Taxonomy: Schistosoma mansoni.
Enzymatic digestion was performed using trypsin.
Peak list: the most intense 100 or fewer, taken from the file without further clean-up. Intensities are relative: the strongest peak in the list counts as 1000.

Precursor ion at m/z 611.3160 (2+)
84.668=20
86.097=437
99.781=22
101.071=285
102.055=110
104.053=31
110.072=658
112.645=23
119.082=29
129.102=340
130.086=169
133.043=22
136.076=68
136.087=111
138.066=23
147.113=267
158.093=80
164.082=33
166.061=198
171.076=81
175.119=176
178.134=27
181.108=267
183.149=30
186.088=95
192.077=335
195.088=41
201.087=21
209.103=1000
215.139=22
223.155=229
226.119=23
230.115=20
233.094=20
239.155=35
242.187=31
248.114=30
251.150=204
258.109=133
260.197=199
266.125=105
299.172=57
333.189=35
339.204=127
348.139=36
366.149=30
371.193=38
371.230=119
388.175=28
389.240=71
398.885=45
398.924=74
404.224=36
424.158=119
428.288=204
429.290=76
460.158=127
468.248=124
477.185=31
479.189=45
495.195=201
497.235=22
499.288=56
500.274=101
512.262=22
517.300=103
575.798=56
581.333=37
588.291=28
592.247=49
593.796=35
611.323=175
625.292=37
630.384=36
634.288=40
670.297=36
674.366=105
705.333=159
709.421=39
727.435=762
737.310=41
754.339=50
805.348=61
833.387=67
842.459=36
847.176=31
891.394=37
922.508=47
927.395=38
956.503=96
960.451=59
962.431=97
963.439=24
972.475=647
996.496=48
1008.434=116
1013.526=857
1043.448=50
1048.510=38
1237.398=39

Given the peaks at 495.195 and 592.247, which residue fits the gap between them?
The interval measures 97.052 and matches proline (P), residue mass 97.053.

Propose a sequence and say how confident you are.
AHGNDPIQELK [99%]

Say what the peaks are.
86.10,Imm-L/I
101.07,Imm-Q
102.06,Imm-E
110.07,Imm-H
129.10,y1-H2O
130.09,y1-NH3
147.11,y1
181.11,a2
195.09,internal-HG
209.10,b2
230.12,internal-QE-CO
242.19,y2-H2O
248.11,b3-H2O
258.11,internal-QE
260.20,y2
266.13,b3
339.20,internal-PIQ
371.19,internal-IQE
371.23,y3-H2O
389.24,y3
424.16,internal-HGND
468.25,internal-PIQE
477.19,b5-H2O
495.20,b5
499.29,y4-H2O
500.27,y4-NH3
517.30,y4
575.80,y10++
581.33,internal-PIQEL
592.25,b6
630.38,y5
705.33,b7
709.42,y6-H2O
727.44,y6
833.39,b8
842.46,y7
956.50,y8
962.43,b9
963.44,b9 M+1
996.50,y9-NH3
1013.53,y9

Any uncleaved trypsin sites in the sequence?
No, none.

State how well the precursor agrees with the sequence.
The error is +2.0 ppm, given a calculated m/z of 611.3148.

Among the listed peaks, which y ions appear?
y1, y2, y3, y4, y5, y6, y7, y8, y9 and y10.